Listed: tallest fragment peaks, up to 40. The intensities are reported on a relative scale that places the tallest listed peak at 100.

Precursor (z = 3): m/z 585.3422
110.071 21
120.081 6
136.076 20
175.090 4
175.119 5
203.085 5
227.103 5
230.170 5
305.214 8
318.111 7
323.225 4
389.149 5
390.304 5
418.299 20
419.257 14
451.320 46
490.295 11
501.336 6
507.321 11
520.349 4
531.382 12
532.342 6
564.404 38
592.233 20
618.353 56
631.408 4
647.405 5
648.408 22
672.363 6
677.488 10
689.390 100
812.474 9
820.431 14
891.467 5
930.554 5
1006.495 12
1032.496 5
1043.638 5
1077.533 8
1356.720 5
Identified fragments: y1 +K[+304.2071] (451.320) | y2 +L (564.404) | y3 +L (677.488) | b1 +[+304.2071]-N (419.257) | b2 +A (490.295) | b3 +Q (618.353) | b4 +A (689.390) | b5 +M (820.431) | b6 +A (891.467) | b7 +D (1006.495) | b8 +A (1077.533) | b4-NH3 (672.363) | internal-AM-CO (175.090) | internal-AM (203.085) | internal-MAD (318.111) | internal-AMAD (389.149) | intact tag (305.214)
First choice: [+304.2071]-NAQAMADALLK[+304.2071]
Match confidence: confident
Modifications: a TMTpro tag on the N-terminus and a TMTpro tag on K11
Formula: C64[13C]14H134N16[15N]4O22S
Mass error: -0.3 ppm
Intensity explained: 62%
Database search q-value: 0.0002
Protein: Serine hydroxymethyltransferase (Shmt2, A6HQW0)
Location: 357-367
Precursor neutral mass: 1753.005 Da

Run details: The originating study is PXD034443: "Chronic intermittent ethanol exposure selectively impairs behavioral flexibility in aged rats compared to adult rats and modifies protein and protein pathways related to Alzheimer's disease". Source organism: Rattus norvegicus. Sample details: material: hippocampus; time: young adult (8 weeks old at start); tmt mix: ethanol gavage and water gavage rats; fraction: 8. Proteins were proteolysed with trypsin. Note that the instrument was Q Exactive HF.